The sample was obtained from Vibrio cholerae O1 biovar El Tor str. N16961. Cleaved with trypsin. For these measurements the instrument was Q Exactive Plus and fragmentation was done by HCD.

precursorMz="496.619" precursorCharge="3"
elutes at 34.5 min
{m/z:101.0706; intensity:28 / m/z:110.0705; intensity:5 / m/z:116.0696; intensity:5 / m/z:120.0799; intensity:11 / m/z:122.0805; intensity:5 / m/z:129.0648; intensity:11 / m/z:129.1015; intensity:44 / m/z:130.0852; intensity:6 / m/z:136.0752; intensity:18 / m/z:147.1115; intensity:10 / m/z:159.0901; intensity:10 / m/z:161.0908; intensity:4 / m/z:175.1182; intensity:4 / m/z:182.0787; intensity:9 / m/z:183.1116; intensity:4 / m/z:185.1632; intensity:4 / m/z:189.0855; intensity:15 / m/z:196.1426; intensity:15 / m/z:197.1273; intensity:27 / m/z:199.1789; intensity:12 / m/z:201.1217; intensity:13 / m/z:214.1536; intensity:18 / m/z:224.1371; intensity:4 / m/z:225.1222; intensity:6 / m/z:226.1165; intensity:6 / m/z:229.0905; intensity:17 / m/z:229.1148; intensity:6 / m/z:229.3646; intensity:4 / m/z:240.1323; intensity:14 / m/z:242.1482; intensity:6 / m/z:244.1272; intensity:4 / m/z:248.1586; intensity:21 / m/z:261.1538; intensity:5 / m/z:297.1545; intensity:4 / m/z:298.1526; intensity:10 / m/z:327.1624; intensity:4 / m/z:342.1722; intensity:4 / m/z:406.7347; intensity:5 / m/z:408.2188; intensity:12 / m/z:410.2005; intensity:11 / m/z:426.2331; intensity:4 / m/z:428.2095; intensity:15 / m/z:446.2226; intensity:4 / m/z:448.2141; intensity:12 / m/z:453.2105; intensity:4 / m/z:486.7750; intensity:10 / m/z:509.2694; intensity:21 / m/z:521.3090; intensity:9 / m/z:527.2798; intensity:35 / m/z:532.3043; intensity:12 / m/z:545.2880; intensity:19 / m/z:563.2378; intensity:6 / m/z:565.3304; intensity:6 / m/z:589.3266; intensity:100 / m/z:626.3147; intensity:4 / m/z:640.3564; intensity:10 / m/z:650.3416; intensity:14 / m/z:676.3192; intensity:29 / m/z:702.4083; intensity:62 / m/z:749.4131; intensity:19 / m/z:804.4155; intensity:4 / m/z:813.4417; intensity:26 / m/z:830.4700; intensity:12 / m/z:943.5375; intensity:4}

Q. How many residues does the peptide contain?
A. It has 15 residues.

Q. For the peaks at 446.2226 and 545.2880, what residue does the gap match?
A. The separation is 99.0654, consistent with valine (V) at residue mass 99.0684.

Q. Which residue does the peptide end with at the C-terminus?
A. K, lysine.

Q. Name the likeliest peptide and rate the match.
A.
1. TSVGTVIQIGGNITK	confident, 99%

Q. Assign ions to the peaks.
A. {"147.1115": "y1", "248.1586": "y2", "532.3043": "y5", "589.3266": "y6", "702.4083": "y7", "830.4700": "y8", "189.0855": "b2", "446.2226": "b5", "545.2880": "b6", "129.1015": "y1-H2O", "130.0852": "y1-NH3", "116.0696": "y2-NH3²⁺", "813.4417": "y8-NH3", "406.7347": "y8-H2O²⁺", "327.1624": "b4-H2O", "428.2095": "b5-H2O", "527.2798": "b6-H2O", "640.3564": "b7-H2O", "161.0908": "a2", "183.1116": "int TV-H2O", "201.1217": "int TV", "214.1536": "int IQ-CO", "226.1165": "int SVG-H2O", "229.0905": "int GGN", "242.1482": "int IQ", "244.1272": "int SVG", "342.1722": "int IGGN", "101.0706": "imm Q"}

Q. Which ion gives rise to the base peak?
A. The m/z 589.3266 peak is y6, meaning the last 6 residues (GGNITK), charge 1+.

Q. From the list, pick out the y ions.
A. y1, y2, y5, y6, y7 and y8.